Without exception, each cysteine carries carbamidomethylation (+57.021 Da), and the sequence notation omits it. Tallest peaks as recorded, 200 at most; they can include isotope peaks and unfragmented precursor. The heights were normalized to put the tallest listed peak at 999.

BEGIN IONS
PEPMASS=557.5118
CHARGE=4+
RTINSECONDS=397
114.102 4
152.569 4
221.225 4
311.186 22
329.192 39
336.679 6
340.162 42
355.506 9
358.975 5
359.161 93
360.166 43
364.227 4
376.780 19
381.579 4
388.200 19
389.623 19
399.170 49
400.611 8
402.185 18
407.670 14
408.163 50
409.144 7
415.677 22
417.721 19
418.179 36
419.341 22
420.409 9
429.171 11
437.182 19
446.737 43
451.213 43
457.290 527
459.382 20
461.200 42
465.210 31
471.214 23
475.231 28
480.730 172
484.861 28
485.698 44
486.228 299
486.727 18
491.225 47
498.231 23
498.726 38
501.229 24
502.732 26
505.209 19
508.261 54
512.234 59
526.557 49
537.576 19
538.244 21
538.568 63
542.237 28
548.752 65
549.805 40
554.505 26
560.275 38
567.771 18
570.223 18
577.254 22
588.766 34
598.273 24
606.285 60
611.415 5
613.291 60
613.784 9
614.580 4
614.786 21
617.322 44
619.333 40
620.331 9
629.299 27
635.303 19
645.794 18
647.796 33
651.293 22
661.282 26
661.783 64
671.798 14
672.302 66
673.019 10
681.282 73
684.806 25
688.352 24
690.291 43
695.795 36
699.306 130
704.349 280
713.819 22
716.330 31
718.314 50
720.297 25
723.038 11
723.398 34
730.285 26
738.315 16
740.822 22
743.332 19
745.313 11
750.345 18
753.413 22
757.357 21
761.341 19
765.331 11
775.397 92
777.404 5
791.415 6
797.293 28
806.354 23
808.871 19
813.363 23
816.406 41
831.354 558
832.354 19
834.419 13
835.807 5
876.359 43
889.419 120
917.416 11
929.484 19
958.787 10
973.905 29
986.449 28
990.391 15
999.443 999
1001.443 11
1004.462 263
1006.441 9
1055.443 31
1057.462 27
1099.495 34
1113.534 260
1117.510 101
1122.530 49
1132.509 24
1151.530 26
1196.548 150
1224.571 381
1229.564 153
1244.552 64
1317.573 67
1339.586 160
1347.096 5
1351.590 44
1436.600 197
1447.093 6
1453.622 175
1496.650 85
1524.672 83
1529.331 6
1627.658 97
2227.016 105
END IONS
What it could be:
  RRECDNPAPQNGGASCPGRK 0.99
PTMs: only the fixed ones | Formula: C86H143N35O31S2 | Monoisotopic mass: 2226.0131 Da | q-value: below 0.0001 | Species: Homo sapiens | Measured neutral mass: 2226.018 Da | Order not fixed by the main ion series: R1-C4, P7-A8, P17-K20
What each peak is:
internal PQN 340.162
b5 2+ 359.161
y7 2+ 388.200
b6-NH3 2+ 407.670
y4 457.290
internal CPGR 471.214
b8-H2O 2+ 491.225
b15 3+ 537.576
b9 2+ 548.752
y12-NH3 2+ 606.285
y12 2+ 614.786
y5 617.322
b11-NH3 2+ 661.282
b5-H2O 699.306
y6 704.349
b13-NH3 2+ 718.314
y7 775.397
y16 2+ 813.363
b6 831.354
b6 M+1 832.354
y9 889.419
y10-NH3 986.449
b8 999.443
y11-H2O 1113.534
b10 1224.571
precursor 2227.016

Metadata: The sample is from Homo sapiens. Peptides were generated by digestion with trypsin. The peptides were measured on maXis.